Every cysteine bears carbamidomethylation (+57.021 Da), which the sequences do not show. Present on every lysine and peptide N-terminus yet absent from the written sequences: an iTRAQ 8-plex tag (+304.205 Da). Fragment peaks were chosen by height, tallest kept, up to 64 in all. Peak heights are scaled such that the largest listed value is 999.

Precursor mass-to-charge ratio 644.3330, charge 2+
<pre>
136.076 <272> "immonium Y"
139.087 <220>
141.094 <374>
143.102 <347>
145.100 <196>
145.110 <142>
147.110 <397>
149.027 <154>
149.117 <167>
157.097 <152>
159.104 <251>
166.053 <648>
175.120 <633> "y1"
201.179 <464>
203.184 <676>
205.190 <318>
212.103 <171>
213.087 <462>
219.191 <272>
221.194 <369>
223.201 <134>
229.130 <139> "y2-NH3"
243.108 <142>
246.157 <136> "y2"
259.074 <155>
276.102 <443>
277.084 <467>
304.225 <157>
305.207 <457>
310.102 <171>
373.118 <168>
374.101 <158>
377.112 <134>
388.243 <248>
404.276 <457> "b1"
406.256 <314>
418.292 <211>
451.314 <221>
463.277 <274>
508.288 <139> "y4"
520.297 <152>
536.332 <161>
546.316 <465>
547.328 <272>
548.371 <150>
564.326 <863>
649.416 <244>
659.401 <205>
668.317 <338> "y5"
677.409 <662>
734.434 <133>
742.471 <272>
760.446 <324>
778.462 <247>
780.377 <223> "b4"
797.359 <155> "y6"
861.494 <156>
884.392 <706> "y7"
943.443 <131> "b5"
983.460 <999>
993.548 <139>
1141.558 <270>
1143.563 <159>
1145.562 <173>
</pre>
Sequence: VSECYVAR (0.99)
Mods: only the fixed ones | Chemical formula: C48[13C]7H90N15[15N]O17S | Theoretical neutral mass: 1286.6596 Da | Precursor mass error: -6.3 ppm | Matched intensity: 18% | Residues the ladder does not order: none

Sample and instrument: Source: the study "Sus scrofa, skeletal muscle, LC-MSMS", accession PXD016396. This one is from Sus scrofa domesticus. Muscle lysed in SDS/urea buffer with PMSF, reduced with TCEP, alkylated with iodoacetamide, trypsin digested, iTRAQ 8-plex labelled, pooled and fractionated; nano-LC-MS/MS on an Orbitrap instrument. Protease: trypsin. The instrument in this experiment was Orbitrap Fusion; ions were fragmented by HCD.